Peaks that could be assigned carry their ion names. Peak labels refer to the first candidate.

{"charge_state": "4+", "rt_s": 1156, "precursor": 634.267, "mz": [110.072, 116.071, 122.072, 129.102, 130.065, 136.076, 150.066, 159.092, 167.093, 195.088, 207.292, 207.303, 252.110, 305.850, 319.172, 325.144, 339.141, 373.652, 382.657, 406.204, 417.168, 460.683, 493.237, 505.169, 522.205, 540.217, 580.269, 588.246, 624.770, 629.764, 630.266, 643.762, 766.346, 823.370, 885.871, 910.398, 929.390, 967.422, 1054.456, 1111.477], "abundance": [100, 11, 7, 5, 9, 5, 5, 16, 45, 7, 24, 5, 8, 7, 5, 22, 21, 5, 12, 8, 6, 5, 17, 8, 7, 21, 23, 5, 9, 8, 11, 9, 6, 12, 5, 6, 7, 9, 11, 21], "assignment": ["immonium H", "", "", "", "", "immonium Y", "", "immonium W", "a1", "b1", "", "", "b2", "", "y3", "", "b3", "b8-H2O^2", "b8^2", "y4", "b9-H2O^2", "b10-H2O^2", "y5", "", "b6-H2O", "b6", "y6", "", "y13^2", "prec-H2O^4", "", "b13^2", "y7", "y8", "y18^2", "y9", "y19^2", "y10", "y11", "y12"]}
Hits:
- (cam)-HGSGSGHSSSYGQHGSGSGWSSSSGR 80%
- H(cam)GSGSGHSSSYGQHGSGSGWSSSSGR 10%
The site of the modification is ambiguous.
Source protein: Hornerin (HRNR, Q86YZ3)
Species: Homo sapiens
Precursor neutral mass: 2533.039 Da

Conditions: Sample origin: Homo sapiens. Protease used: trypsin. Spectra from Orbitrap Eclipse, fragmentation method HCD.